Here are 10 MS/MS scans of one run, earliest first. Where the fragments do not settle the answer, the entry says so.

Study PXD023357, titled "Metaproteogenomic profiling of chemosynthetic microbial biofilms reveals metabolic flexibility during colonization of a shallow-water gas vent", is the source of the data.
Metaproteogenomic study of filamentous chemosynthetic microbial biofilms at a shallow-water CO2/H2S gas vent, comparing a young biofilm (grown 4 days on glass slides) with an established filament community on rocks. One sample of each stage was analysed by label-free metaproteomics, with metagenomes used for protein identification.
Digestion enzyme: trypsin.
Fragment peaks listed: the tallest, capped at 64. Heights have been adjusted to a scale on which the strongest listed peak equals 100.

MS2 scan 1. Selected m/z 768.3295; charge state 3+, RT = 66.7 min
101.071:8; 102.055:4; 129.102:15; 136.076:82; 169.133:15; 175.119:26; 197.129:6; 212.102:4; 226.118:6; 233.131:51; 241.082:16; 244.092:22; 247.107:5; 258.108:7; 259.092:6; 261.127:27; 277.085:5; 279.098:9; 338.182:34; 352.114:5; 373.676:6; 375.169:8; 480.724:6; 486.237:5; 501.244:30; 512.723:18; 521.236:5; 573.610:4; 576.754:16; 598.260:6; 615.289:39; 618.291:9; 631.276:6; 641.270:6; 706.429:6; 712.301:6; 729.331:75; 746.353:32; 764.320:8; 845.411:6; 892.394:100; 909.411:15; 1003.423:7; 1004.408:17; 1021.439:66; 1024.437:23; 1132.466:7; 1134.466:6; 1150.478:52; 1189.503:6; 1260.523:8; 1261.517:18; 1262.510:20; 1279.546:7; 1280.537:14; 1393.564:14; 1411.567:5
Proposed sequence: M(+15.99)LNKDQYNQEEYNDYYR as its M+1 isotope
Chance of being right: 70%
Other possibilities: M(+15.99)LNKDQYNEQEYNDYYR as its M+1 isotope [15%]; M(+15.99)LNKDQYN(+0.98)QEEYNDYYR [10%]
Marked peaks, assuming the first: 101.071 -> Imm-Q, 102.055 -> Imm-E, 136.076 -> Imm-Y, 175.119 -> y1, 197.129 -> b2-CH4SO, 233.131 -> a2, 241.082 -> internal-EE-H2O, 244.092 -> internal-DQ, 258.108 -> internal-QE, 259.092 -> internal-EE, 261.127 -> b2, 279.098 -> internal-DY, 338.182 -> y2, 373.676 -> b6++, 375.169 -> b3, 486.237 -> b4-NH3, 501.244 -> y3, 598.260 -> y4-H2O, 618.291 -> b5, 712.301 -> y5-H2O, 729.331 -> b6-NH3, 746.353 -> b6, 845.411 -> b7-CH4SO, 892.394 -> b7-NH3, 909.411 -> b7, 1004.408 -> y7-H2O, 1021.439 -> y15++, 1261.517 -> y9-H2O, 1262.510 -> y9-NH3, 1280.537 -> b10, 1393.564 -> y10

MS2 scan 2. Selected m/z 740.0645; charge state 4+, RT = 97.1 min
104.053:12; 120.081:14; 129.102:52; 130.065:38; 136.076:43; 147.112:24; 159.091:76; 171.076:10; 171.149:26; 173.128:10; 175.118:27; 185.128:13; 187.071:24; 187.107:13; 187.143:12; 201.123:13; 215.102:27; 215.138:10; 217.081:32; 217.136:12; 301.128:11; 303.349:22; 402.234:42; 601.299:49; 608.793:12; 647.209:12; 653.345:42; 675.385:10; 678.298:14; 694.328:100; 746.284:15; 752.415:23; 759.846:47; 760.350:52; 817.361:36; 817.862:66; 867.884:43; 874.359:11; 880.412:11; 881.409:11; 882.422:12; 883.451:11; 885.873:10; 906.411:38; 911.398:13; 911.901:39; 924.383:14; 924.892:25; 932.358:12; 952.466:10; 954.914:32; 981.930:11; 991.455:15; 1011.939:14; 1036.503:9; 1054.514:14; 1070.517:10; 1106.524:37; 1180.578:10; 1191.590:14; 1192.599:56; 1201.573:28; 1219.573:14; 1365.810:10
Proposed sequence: VDSDEGEW(+15.99)NSSTDMGEFGNMGHRPGTK as its M+1 isotope
Chance of being right: 90%
Bond coverage: 14 of 26
Stretches of unproven order: V1-D2, S3-W8, G15-E16, G18-N19, G21-R23, P24-T26
Marked peaks: 104.053 -> Imm-M, 120.081 -> Imm-F, 129.102 -> y1-H2O, 147.112 -> y1, 159.091 -> Imm-W, 187.107 -> a2, 215.102 -> b2, 402.234 -> y4, 601.299 -> y11++, 694.328 -> y13++, 752.415 -> y7, 759.846 -> y14++, 760.350 -> y14++ 13C, 817.361 -> y15++, 817.862 -> y15++ 13C, 867.884 -> y16++, 883.451 -> y8, 911.398 -> y17++, 911.901 -> y17++ 13C, 954.914 -> y18++, 1011.939 -> y19++, 1036.503 -> y10-H2O, 1054.514 -> y10, 1201.573 -> y11

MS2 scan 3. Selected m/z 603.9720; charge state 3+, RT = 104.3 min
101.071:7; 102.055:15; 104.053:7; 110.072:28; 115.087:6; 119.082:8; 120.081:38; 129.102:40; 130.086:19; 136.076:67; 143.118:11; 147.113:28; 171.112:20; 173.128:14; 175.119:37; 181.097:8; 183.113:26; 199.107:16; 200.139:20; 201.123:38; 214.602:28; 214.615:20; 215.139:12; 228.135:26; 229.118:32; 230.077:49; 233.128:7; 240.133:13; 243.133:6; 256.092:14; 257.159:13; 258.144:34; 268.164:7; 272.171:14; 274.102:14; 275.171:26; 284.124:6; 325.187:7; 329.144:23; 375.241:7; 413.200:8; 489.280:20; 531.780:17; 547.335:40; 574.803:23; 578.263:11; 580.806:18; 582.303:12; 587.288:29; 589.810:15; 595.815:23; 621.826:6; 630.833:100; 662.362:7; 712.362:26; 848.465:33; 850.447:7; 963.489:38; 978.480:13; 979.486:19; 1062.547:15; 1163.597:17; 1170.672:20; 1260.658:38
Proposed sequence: LN(+0.98)GTYPTVDSVDKFPR
Chance of being right: 90%
Bond coverage: 11 of 15
Stretches of unproven order: L1-N2, G3-T4, S10-V11, K13-F14
Marked peaks: 120.081 -> Imm-F, 136.076 -> Imm-Y, 171.112 -> internal-PT-CO, 175.119 -> y1, 181.097 -> internal-PT-H2O, 199.107 -> internal-PT, 201.123 -> a2, 229.118 -> b2, 256.092 -> internal-N(+0.98)GT-H2O, 258.144 -> a3, 272.171 -> y2, 274.102 -> internal-N(+0.98)GT, 413.200 -> internal-PTVD, 531.780 -> y9++, 547.335 -> y4, 582.303 -> y10++, 621.826 -> y11-H2O++, 630.833 -> y11++, 662.362 -> y5, 712.362 -> y12++, 848.465 -> y7, 963.489 -> y8, 1062.547 -> y9, 1163.597 -> y10, 1260.658 -> y11

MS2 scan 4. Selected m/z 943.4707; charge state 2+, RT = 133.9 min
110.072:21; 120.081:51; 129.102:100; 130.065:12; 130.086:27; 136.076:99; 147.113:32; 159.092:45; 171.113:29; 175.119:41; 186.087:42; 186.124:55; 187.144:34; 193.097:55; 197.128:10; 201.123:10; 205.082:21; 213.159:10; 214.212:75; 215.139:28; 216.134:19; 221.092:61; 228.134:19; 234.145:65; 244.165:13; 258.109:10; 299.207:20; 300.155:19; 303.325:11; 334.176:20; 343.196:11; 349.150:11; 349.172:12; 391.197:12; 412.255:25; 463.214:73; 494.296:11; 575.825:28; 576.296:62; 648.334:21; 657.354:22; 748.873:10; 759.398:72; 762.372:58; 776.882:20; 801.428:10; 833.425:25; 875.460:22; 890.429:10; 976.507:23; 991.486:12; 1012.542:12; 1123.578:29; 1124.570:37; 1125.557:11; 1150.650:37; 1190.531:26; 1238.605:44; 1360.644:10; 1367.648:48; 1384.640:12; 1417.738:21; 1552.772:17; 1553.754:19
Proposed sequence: GYLGKDDFNLWINDSK as its M+1 isotope
Chance of being right: 90%
Bond coverage: 10 of 15
Stretches of unproven order: G1-Y2, K5-N9
Marked peaks: 120.081 -> Imm-F, 129.102 -> y1-H2O, 130.086 -> y1-NH3, 136.076 -> Imm-Y, 147.113 -> y1, 159.092 -> Imm-W, 193.097 -> a2, 216.134 -> y2-H2O, 221.092 -> b2, 234.145 -> y2, 299.207 -> internal-LGK, 334.176 -> b3, 349.172 -> y3, 391.197 -> b4, 463.214 -> y4, 576.296 -> y5, 762.372 -> y6, 875.460 -> y7

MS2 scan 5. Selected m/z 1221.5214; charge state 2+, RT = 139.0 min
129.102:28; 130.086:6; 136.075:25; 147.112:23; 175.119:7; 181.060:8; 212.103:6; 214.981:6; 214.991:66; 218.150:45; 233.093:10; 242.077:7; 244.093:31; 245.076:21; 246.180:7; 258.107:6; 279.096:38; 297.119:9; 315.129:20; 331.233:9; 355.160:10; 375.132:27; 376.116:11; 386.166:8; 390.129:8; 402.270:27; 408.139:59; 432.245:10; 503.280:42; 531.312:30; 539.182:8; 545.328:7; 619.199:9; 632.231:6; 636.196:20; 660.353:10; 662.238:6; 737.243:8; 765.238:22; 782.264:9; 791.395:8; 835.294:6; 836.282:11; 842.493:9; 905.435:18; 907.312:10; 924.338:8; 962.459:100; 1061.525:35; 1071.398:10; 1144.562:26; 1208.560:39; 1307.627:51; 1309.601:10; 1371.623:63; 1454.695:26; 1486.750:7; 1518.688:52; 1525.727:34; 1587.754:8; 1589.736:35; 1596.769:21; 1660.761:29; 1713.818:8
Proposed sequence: no reliable match

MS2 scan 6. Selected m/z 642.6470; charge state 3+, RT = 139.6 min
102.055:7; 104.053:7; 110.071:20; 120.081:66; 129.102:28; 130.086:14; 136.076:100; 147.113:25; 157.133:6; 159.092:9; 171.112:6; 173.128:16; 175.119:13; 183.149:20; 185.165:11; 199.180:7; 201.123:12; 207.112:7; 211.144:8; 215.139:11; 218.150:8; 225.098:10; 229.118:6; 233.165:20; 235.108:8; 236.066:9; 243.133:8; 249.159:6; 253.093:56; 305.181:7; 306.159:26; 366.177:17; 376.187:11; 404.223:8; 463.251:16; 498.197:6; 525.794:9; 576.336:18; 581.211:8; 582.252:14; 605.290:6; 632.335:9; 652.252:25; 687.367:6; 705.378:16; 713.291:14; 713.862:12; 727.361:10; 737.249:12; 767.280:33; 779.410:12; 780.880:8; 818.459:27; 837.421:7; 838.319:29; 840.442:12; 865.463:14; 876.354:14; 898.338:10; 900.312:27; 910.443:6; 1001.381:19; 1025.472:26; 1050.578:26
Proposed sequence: DHLTDMYPILELGTSAK + a sodium ion in place of a proton (+21.982 Da) (site open)
Chance of being right: 90%
Marked peaks: 104.053 -> Imm-M, 110.071 -> Imm-H, 129.102 -> y1-H2O, 130.086 -> y1-NH3, 136.076 -> Imm-Y, 147.113 -> y1, 171.112 -> internal-LG, 183.149 -> internal-PI-CO, 201.123 -> y2-NH3, 211.144 -> internal-PI, 215.139 -> internal-LT, 218.150 -> y2, 225.098 -> a2, 253.093 -> b2, 305.181 -> y3, 366.177 -> b3, 463.251 -> y5, 525.794 -> y10++, 576.336 -> y6, 582.252 -> b5, 713.291 -> b6, 727.361 -> y7, 780.880 -> y14++, 837.421 -> y15++, 840.442 -> y8, 876.354 -> b7, 1050.578 -> y10

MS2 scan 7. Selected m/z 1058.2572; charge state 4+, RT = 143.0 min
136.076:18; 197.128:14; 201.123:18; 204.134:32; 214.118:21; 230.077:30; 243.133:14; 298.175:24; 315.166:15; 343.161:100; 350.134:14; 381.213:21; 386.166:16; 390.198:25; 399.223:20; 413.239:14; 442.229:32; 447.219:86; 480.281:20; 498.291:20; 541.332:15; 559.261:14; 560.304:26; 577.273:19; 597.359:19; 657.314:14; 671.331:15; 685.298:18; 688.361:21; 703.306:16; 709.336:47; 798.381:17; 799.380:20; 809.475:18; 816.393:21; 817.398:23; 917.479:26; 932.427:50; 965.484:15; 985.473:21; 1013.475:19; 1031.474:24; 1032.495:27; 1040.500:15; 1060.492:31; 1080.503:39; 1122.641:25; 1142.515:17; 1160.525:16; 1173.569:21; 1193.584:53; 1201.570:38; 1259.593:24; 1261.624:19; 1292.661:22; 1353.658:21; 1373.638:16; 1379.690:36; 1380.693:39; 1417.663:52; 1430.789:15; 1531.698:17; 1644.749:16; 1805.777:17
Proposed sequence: not identified

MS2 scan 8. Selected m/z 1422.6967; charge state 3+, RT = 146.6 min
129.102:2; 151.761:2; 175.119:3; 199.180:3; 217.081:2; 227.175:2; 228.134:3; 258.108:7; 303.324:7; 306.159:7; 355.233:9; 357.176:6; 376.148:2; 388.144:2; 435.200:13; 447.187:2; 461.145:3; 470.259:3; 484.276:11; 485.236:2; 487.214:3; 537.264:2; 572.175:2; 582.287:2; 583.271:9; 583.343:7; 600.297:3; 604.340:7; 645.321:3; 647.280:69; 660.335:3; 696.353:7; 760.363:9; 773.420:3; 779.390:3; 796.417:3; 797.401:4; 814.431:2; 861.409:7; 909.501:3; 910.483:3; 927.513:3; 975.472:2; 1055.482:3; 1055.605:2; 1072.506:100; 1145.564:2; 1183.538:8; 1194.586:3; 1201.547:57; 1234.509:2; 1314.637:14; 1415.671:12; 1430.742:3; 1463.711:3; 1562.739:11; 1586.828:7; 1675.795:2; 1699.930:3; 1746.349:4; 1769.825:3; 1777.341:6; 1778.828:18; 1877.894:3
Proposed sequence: LNTGDVITLKPYDGVIEC(+57.02)NGEVVSEFTIEPNTLPDEMR as its M+1 isotope
Chance of being right: 85%
Other possibilities: LNTGDVITLKPYDGVIEC(+57.02)N(+0.98)GEVVSEFTIEPNTLPDEMR [10%]
Bond coverage: 21 of 37
Stretches of unproven order: L1-N2, T3-V6, I7-T8, P11-D13, G14-V15, E17-V22, S24-E25, P30-N31, P34-D35
Marked peaks, assuming the first: 175.119 -> y1, 217.081 -> internal-SE, 228.134 -> b2, 306.159 -> y2, 376.148 -> internal-PYD, 388.144 -> internal-NTGD, 435.200 -> y3, 461.145 -> internal-EC(+57.02)NG, 582.287 -> b6-H2O, 583.271 -> b6-NH3, 600.297 -> b6, 645.321 -> internal-PYDGVI, 647.280 -> y5, 696.353 -> b7-NH3, 760.363 -> y6, 796.417 -> b8-H2O, 797.401 -> b8-NH3, 814.431 -> b8, 861.409 -> y7, 909.501 -> b9-H2O, 910.483 -> b9-NH3, 927.513 -> b9, 1055.482 -> y9-NH3, 1055.605 -> b10, 1072.506 -> y9, 1183.538 -> y10-H2O, 1194.586 -> b22++, 1201.547 -> y10, 1314.637 -> y11, 1415.671 -> y12, 1430.742 -> b13, 1562.739 -> y13, 1586.828 -> b15, 1699.930 -> b16, 1778.828 -> y15, 1877.894 -> y16

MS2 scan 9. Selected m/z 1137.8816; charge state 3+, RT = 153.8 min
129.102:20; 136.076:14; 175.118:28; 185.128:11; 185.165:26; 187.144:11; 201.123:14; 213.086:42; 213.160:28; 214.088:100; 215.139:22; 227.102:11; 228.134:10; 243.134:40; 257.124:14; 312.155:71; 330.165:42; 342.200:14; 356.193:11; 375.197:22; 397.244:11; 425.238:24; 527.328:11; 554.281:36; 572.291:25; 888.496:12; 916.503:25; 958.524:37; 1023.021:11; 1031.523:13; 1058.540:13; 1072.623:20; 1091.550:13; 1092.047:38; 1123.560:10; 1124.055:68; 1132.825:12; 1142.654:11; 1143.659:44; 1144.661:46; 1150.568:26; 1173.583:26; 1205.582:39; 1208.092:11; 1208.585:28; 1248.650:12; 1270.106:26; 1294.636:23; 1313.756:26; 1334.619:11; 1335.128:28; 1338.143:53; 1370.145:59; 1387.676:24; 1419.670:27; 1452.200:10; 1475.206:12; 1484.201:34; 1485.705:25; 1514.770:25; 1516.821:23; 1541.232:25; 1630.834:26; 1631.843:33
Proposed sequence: ETVIEVAEEYPEVELTHM(+15.99)YVDN(+0.98)AAMQLIR as its M+2 isotope
Chance of being right: 65%
Other possibilities: ETVIEVAEEYPEVELTHM(+15.99)YVDNAAMQ(+0.98)LIR as its M+2 isotope [20%]
Marked peaks, assuming the first: 136.076 -> Imm-Y, 175.118 -> y1, 213.086 -> b2-H2O, 312.155 -> b3-H2O, 330.165 -> b3, 342.200 -> internal-VIE, 425.238 -> b4-H2O, 554.281 -> b5-H2O, 572.291 -> b5, 1092.047 -> y19-CH4SO++, 1124.055 -> y19++, 1173.583 -> y20-CH4SO++, 1205.582 -> y20++, 1270.106 -> y21++, 1294.636 -> y11, 1334.619 -> y22++, 1335.128 -> y22++ 13C, 1338.143 -> y23-CH4SO++, 1370.145 -> y23++, 1387.676 -> y24-CH4SO++, 1419.670 -> y24++, 1452.200 -> y25-CH4SO++, 1475.206 -> y25-H2O++, 1484.201 -> y25++

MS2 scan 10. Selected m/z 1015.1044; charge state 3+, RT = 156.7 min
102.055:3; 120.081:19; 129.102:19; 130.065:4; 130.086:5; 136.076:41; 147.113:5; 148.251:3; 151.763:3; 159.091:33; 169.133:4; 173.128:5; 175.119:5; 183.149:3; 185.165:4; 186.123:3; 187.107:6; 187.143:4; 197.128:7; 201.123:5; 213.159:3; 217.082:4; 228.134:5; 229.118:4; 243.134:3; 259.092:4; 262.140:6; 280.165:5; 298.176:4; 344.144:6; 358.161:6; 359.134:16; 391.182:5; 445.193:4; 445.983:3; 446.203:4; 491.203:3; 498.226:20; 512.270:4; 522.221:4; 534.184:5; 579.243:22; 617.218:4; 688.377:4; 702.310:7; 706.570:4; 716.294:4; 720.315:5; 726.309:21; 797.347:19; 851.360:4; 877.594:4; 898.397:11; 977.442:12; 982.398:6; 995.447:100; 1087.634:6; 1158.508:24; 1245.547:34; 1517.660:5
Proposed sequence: LDDTAGFMMVEEWGDVSYPTAFGMEDK as its M+2 isotope
Chance of being right: 99%
Bond coverage: 17 of 26
Stretches of unproven order: L1-D2, A5-F7, V10-V16
Marked peaks: 102.055 -> Imm-E, 120.081 -> Imm-F, 129.102 -> y1-H2O, 130.086 -> y1-NH3, 136.076 -> Imm-Y, 147.113 -> y1, 159.091 -> Imm-W, 187.107 -> internal-VS, 201.123 -> a2, 217.082 -> internal-DT, 229.118 -> b2, 259.092 -> internal-EE, 262.140 -> y2, 344.144 -> b3, 358.161 -> internal-VEE, 359.134 -> internal-WGD, 391.182 -> y3, 445.193 -> b4, 498.226 -> y9++, 522.221 -> y4, 579.243 -> y5, 702.310 -> b7-H2O, 720.315 -> b7, 726.309 -> y6, 797.347 -> y7, 851.360 -> b8, 898.397 -> y8, 977.442 -> y9-H2O, 982.398 -> b9, 995.447 -> y9, 1158.508 -> y10, 1245.547 -> y11